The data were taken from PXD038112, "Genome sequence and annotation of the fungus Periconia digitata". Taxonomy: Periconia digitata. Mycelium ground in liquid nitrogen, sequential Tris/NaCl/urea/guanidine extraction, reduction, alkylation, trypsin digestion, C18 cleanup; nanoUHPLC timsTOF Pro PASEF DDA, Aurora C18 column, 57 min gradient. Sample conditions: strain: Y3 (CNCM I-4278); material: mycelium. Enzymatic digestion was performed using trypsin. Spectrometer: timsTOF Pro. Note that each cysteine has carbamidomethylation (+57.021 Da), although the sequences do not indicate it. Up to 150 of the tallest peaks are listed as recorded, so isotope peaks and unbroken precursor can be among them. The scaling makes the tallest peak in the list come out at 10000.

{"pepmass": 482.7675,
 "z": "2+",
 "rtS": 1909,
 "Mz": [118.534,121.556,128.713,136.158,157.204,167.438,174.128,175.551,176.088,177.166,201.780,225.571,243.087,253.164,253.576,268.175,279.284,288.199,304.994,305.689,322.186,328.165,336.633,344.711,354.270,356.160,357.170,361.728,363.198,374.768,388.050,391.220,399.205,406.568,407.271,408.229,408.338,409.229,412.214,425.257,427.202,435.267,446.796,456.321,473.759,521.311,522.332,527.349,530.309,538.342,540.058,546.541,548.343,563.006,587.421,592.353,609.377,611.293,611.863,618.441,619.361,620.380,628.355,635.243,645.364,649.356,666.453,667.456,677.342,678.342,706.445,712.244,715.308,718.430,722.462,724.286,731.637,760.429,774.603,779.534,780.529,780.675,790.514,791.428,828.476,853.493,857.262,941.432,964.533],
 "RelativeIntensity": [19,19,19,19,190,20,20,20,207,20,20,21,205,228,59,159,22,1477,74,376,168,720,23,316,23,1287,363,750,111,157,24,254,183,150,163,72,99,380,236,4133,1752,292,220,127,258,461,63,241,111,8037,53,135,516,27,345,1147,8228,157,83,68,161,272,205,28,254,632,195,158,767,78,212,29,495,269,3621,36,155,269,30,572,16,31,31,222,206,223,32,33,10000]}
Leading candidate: [Gln->pyro-Glu]-QMLALHLR
P(correct): 0.99
Modified residues: cyclisation to pyroglutamate on the N-terminus | Calculated monoisotopic mass: 963.5324 Da | Precursor error: -12.4 ppm | Intensity explained: 80% | Bonds covered: 6 of 7 | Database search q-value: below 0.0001 | Taxon: Periconia digitata
Fragment annotation:
| m/z | ion |
|---|---|
| 964.533 | p |
| 609.377 | y5 |
| 538.342 | y4 |
| 425.257 | y3 |
| 722.462 | y6 |
| 427.202 | b4 |
| 288.199 | y2 |
| 356.160 | b3 |
| 592.353 | y5-NH3 |
| 677.342 | b6 |
| 361.728 | y6^2 |
| 328.165 | a3 |
| 521.311 | y4-NH3 |
| 435.267 | int LALH |
| 473.759 | p-H2O^2 |
| 853.493 | y7 |
| 399.205 | a4 |
| 322.186 | int ALH |
| 678.342 | b6 isotope |
| 408.229 | y3-NH3 |